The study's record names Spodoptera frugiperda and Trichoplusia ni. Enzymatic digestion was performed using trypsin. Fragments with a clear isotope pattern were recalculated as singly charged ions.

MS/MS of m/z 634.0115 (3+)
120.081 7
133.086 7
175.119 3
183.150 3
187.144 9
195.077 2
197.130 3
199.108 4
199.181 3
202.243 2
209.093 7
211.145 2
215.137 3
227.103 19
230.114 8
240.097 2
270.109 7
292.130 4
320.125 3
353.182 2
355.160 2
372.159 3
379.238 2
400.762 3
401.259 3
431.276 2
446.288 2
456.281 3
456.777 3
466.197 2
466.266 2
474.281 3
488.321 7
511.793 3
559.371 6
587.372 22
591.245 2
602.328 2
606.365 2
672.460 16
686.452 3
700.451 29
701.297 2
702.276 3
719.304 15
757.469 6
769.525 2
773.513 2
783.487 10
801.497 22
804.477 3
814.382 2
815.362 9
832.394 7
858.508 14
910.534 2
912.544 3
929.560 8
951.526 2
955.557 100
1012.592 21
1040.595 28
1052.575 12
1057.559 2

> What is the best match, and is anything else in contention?
* QIM[Oxidation]SDQLLPGDVVSLIR (prob. 0.99)

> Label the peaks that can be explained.
y1 = 175.12, int(LP-CO) = 183.15, int(LP) = 211.15, int(PGD) = 270.11, b3-NH3 = 372.16, y4 = 488.32, b5 = 591.25, y6 = 686.45, b6-H2O = 701.30, b6-NH3 = 702.28, b6 = 719.30, b7-H2O = 814.38, b7-NH3 = 815.36, b7 = 832.39, y8 = 858.51, y9 = 955.56

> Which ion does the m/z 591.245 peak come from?
The identity of the m/z 591.245 peak is b5: the first 5 residues (QIMSD), charge 1+.

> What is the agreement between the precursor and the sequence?
Referenced to the computed m/z of 634.0118, the error is -0.5 ppm.

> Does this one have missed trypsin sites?
There are none.